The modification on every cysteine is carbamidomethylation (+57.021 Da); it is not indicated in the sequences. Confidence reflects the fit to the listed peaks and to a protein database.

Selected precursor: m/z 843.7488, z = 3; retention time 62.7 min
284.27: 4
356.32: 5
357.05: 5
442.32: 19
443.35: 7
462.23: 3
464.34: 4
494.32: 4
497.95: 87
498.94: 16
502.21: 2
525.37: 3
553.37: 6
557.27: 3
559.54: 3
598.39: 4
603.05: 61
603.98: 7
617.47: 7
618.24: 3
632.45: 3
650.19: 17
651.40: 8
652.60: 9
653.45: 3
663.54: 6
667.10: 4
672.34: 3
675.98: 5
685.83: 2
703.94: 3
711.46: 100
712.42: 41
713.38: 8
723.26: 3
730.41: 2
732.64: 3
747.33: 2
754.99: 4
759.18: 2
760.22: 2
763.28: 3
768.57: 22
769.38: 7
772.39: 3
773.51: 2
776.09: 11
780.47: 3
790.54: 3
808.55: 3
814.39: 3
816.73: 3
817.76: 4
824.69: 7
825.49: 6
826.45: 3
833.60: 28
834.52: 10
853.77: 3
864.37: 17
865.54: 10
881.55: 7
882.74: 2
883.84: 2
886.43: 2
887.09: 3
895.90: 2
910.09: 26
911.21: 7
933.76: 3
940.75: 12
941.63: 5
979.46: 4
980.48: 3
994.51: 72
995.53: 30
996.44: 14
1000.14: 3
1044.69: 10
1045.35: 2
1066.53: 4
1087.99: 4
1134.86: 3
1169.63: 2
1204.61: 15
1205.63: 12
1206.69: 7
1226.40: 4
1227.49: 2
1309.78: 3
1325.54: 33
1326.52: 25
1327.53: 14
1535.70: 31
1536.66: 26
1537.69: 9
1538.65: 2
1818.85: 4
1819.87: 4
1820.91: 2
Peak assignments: b4 at 357.05 | y4 at 442.32 | y4 iso1 at 443.35 | y10^2 at 497.95 | y6 at 598.39 | y12^2 at 603.05 | b7 at 650.19 | y13^2 at 652.60 | y7 at 711.46 | y7 iso1 at 712.42 | b8-18 at 747.33 | b15^2 at 768.57 | y15^2 at 776.09 | y16^2 at 833.60 | b9 at 864.37 | b9 iso1 at 865.54 | y9 at 881.55 | y9 iso1 at 882.74 | b18^2 at 910.09 | y18^2 at 940.75 | b10 at 979.46 | b10 iso1 at 980.48 | y10 at 994.51 | y10 iso1 at 995.53 | b21^2 at 1044.69 | b11 at 1066.53 | y12 at 1204.61 | y12 iso1 at 1205.63 | b12 at 1226.40 | b12 iso1 at 1227.49 | b13 at 1325.54 | b13 iso1 at 1326.52 | b15 at 1535.70 | b15 iso1 at 1536.66 | b18 at 1818.85 | b18 iso1 at 1819.87
Best hit: GEP[+15.9949]GPPVDVDSCVPIP[+15.9949]GLP[+15.9949]GVP[+15.9949]GPR
Match confidence: 65%
Runners-up: other (35%)

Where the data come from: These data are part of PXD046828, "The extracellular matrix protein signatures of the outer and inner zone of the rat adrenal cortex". Derived from Rattus norvegicus. Experimental condition: strain: Sprague-Dawley; extract: decellularized extracellular matrix; sex: female. The protease used was trypsin. Fragmentation: CID; instrument: LTQ Orbitrap Velos. MS2 resolution: low (0.5 m/z tolerance).